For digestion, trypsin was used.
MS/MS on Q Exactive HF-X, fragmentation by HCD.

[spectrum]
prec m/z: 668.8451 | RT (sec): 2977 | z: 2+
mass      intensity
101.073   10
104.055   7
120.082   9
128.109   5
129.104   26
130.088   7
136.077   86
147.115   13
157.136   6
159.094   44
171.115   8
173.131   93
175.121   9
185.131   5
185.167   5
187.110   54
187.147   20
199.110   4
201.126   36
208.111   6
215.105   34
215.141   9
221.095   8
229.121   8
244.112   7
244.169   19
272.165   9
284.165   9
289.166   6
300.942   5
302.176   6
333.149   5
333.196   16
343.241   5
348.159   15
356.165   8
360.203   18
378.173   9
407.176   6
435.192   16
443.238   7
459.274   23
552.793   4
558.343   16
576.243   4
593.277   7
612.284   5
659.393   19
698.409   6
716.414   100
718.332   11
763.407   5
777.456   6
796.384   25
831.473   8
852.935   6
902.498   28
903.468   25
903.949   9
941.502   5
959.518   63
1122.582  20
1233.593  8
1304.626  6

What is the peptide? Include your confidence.
DVYGWGTVVANR, probability 0.99

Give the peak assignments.
y1 = 175.121 | y2 = 289.166 | y3 = 360.203 | y4 = 459.274 | y5 = 558.343 | y6 = 659.393 | y7 = 716.414 | y8 = 902.498 | y9 = 959.518 | y10 = 1122.582 | b2 = 215.105 | b3 = 378.173 | b4 = 435.192 | y7-H2O = 698.409 | y8-NH3++ = 443.238 | y9-H2O = 941.502 | y10-H2O++ = 552.793 | a2 = 187.110 | internal-VA = 171.115 | internal-TV-CO = 173.131 | internal-TV = 201.126 | internal-YG = 221.095 | internal-GW = 244.112 | internal-YGW = 407.176 | imm Y = 136.077 | imm W = 159.094

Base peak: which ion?
The ion y7 accounts for m/z 716.414: the last 7 residues (GTVVANR), charge 1+.

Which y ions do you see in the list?
y1, y2, y3, y4, y5, y6, y7, y8, y9 and y10.